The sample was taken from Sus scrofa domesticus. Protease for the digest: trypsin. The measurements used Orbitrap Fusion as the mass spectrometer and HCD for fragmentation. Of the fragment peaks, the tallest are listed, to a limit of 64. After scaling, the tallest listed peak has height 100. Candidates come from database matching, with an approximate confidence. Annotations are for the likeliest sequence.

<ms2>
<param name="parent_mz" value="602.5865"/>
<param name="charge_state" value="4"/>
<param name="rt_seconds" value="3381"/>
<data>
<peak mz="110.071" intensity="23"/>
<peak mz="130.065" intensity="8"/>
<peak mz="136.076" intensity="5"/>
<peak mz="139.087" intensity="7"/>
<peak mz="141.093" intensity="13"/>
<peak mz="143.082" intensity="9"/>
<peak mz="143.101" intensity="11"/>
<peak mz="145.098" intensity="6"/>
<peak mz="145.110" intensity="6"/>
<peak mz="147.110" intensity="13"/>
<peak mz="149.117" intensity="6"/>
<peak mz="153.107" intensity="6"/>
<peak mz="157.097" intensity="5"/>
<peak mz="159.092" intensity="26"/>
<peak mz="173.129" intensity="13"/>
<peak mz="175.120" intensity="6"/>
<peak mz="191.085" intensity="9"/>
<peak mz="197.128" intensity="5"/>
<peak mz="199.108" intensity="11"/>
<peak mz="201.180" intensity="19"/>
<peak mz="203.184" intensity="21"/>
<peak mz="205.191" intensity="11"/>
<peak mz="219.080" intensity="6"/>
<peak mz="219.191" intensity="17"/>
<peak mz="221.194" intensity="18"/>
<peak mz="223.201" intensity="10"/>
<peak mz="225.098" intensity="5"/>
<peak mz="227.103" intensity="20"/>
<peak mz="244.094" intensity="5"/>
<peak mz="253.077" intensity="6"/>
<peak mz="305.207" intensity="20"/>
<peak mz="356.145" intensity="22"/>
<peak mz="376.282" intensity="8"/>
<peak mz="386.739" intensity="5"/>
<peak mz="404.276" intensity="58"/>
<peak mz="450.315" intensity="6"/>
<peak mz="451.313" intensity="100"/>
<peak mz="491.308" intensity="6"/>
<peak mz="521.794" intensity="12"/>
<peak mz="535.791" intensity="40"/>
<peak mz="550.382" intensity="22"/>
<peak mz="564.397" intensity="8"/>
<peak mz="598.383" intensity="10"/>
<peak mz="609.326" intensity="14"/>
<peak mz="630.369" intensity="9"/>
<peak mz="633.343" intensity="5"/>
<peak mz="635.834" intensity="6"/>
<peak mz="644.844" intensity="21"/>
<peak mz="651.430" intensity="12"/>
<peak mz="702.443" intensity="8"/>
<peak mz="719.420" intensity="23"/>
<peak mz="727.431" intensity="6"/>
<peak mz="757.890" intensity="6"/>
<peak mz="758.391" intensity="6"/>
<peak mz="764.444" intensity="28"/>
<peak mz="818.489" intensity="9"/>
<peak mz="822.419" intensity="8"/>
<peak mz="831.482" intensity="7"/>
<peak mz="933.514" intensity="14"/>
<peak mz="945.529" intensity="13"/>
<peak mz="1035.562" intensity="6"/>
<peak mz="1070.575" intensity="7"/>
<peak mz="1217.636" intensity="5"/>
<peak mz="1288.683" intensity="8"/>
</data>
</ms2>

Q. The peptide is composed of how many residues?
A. Length: 16 residues.

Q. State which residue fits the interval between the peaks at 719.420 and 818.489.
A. The observed gap, 99.069, agrees with the residue mass of valine (V), 99.068.

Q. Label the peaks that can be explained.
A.
m/z 451.313: y1+
m/z 550.382: y2+
m/z 651.430: y3+
m/z 404.276: b1+
m/z 491.308: b2+
m/z 719.420: b4+
m/z 818.489: b5+
m/z 933.514: b6+
m/z 1070.575: b7+
m/z 535.791: b7++
m/z 1217.636: b8+
m/z 609.326: b8++
m/z 1288.683: b9+
m/z 644.844: b9++
m/z 757.890: b11++
m/z 822.419: b12++
m/z 635.834: b9-H2O++
m/z 376.282: a1+
m/z 199.108: int PE-CO
m/z 227.103: int PE
m/z 356.145: int PEE
m/z 110.071: imm(H)
m/z 758.391: b11++ 13C

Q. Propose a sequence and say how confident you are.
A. [iTRAQ8plex]-VSLDVN[Deamidated]HFAPEELTVK[iTRAQ8plex]
How sure: 99%

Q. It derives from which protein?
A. Heat shock protein beta-1 (HSPB1, Q5S1U1), residues 99 to 114; the same sequence is also encoded elsewhere (other genes: 12).